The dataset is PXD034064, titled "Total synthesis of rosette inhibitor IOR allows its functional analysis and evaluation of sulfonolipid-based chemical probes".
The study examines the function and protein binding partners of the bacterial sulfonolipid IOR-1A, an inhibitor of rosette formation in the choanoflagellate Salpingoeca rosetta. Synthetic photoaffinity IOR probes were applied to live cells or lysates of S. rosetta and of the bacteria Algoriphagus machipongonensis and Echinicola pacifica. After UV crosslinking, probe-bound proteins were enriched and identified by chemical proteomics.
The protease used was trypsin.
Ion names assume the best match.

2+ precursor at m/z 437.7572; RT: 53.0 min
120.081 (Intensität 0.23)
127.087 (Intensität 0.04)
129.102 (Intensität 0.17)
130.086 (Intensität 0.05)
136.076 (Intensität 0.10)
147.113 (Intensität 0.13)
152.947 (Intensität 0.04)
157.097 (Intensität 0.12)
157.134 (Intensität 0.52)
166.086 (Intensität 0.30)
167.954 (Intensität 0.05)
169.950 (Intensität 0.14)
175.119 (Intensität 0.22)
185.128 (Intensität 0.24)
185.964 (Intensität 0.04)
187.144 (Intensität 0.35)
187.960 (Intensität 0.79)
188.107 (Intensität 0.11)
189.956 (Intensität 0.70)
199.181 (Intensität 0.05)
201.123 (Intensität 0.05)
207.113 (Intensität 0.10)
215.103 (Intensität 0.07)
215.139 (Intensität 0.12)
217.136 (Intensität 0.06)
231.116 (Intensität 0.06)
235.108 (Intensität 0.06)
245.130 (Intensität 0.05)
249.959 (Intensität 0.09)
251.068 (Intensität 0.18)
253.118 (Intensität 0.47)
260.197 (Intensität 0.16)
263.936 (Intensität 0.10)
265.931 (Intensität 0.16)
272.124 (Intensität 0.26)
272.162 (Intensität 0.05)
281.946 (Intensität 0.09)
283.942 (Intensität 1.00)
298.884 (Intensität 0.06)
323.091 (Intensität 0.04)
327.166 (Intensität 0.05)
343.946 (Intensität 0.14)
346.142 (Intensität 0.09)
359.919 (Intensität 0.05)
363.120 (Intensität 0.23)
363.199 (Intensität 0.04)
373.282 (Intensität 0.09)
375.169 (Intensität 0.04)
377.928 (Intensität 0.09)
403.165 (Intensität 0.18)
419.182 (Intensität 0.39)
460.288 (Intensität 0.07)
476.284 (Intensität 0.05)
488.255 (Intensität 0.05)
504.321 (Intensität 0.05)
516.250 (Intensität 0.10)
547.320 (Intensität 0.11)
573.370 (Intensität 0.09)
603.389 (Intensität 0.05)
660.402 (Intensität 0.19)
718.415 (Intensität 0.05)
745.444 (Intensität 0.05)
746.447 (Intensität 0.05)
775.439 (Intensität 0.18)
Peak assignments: 272.124: b3, 775.439: y7, 129.102: a2, 260.197: y2, 147.113: y1, 157.097: b2, 373.282: y3, 130.086: y1-NH3, 504.321: y4, 603.389: y5, 718.415: y6
Best candidate: VGDVMILK
How sure: 90%
Other contenders: none close
Calculated mass: 873.4994 Da; Precursor mass error: +0.5 ppm; Species: Salpingoeca rosetta; Order taken from the database: none